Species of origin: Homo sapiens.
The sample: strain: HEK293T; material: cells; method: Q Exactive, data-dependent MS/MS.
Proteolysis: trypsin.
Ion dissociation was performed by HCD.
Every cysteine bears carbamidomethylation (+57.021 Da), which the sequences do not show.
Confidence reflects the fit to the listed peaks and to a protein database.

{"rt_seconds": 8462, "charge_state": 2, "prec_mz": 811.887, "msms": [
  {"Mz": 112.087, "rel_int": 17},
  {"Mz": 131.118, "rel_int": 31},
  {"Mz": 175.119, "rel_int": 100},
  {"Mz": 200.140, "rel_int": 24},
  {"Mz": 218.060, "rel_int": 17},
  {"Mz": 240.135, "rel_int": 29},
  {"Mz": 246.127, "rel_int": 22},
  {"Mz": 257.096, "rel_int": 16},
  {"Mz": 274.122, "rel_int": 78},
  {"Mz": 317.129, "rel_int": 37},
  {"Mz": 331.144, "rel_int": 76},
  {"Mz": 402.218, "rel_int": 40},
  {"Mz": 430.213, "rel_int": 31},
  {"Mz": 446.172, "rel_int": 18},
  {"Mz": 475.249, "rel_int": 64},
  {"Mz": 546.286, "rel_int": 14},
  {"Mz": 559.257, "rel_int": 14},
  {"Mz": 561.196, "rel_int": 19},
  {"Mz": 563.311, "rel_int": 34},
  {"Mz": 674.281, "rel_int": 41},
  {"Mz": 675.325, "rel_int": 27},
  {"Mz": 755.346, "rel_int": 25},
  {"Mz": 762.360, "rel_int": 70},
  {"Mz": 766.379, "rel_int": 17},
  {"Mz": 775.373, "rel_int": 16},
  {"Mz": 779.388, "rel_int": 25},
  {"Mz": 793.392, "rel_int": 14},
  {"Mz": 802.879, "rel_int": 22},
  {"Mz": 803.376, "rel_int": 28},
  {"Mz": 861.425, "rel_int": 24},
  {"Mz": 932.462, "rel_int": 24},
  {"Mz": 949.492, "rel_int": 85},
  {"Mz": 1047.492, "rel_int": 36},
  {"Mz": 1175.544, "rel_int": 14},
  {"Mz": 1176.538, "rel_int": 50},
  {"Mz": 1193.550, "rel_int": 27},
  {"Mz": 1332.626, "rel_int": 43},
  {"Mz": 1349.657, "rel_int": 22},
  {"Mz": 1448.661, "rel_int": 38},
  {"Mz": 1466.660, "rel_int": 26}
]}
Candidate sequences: {"ICGVEDAVSEMTRR": "99%"}
Mods: only the fixed ones
Molecular formula: C64H111N21O24S2
Theoretical neutral mass: 1621.7552 Da
Explained intensity: 86%
Source protein: Phosphoserine phosphatase (PSPH, P78330)
Residues: 37-50
Organism: Homo sapiens
Order not fixed by the main ion series: A7-V8, S9-E10, M11-R13
Ion assignments:
112.087  R-NH3 immonium
175.119  y1
218.060  internal CG
246.127  a2
274.122  b2
317.129  internal CGV
331.144  b3
402.218  a4
430.213  b4
446.172  internal CGVE
475.249  y8++
546.286  y4-NH3
559.257  b5
563.311  y4
674.281  b6
675.325  y12++
755.346  y13++
762.360  y6-NH3
779.388  y6
802.879  parent-H2O++
803.376  parent-NH3++
861.425  y7-NH3
932.462  y8-NH3
949.492  y8
1047.492  y9-NH3
1175.544  y10-H2O
1176.538  y10-NH3
1193.550  y10
1332.626  y12-NH3
1349.657  y12
1448.661  b13